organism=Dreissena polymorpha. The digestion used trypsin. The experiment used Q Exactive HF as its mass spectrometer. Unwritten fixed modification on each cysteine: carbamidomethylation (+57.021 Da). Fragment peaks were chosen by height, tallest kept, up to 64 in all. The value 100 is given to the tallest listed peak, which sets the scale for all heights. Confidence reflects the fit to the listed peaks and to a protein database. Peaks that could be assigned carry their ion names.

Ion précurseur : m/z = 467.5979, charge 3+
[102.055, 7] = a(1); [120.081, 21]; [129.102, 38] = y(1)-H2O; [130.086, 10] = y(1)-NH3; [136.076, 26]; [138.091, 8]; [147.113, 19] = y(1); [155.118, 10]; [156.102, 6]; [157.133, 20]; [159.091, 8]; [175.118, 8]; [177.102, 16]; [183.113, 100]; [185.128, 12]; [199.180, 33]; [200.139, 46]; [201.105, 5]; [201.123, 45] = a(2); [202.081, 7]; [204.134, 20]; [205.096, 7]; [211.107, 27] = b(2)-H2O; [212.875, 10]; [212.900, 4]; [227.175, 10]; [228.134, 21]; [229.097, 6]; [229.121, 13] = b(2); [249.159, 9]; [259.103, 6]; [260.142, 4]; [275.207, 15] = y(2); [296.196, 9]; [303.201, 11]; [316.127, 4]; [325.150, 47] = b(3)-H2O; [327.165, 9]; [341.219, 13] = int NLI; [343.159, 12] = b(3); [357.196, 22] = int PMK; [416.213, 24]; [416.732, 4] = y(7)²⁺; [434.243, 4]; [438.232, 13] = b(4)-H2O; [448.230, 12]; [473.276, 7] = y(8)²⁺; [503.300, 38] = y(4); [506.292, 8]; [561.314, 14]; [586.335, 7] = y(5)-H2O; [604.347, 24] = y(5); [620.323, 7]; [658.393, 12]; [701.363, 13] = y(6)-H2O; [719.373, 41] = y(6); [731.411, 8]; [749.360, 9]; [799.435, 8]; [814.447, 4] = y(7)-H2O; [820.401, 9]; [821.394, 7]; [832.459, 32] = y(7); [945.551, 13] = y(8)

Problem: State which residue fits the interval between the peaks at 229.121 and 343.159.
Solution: Peak-to-peak difference 114.038; matches asparagine (N), residue mass 114.043.

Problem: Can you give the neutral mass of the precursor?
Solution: Subtract 1.00728 from the m/z and multiply the result by 3: 1399.772 Da.

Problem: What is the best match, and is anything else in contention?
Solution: EVNLIIDTPMKK
P(correct): 99%
Competing matches: n/a

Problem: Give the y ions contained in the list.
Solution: y1, y2, y4, y5, y6, y7 and y8.

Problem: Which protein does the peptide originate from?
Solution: VWFD domain-containing protein (DPMN_085264, A0A9D3YFR2), residues 2715 to 2726.

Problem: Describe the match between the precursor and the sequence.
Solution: Theoretical m/z = 467.5988, thus error = -1.9 ppm.

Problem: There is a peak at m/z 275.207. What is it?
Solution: Ion y(2) is the peak at m/z 275.207: the last 2 residues (KK), charge 1+.